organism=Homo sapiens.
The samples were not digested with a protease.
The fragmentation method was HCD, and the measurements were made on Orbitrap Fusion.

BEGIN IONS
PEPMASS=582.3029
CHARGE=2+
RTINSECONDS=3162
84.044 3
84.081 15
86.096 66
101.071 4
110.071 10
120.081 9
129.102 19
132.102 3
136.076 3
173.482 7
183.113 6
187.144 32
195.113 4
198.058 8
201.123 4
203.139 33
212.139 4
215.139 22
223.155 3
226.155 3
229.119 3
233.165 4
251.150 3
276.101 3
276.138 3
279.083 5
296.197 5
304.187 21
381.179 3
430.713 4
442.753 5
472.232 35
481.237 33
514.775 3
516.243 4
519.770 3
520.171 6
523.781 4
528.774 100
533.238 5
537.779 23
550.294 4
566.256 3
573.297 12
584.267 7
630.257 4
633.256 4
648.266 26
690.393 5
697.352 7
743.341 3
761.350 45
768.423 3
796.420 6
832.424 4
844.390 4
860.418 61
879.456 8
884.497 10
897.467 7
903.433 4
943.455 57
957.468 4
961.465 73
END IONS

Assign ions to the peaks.
528.77 = b9-18^2, 961.47 = b8, 86.10 = Imm-L/I, 860.42 = b7, 943.46 = b8-18, 761.35 = b6, 472.23 = b8-18^2, 203.14 = y2, 481.24 = b8^2, 187.14 = TL-28 internal, 648.27 = b5, 537.78 = b9^2, 215.14 = TL internal, 304.19 = y3, 84.08 = Imm-K-17, 573.30 = parent-18^2, 897.47 = b8-64, 584.27 = b5-64, 697.35 = b6-64, 183.11 = VT-18 internal, 796.42 = b7-64, 520.17 = M[Oxidation]QED internal, 533.24 = b4, 430.71 = b7^2, 832.42 = a7, 212.14 = b2-64, 630.26 = b5-18, 101.07 = Imm-Q, 201.12 = VT internal, 84.04 = Imm-E-18, 381.18 = b6^2, 276.10 = M[Oxidation]Q internal, 276.14 = b2, 229.12 = DL internal, 743.34 = b6-18

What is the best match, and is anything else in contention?
KM[Oxidation]QEDLVTLA
Match confidence: 0.99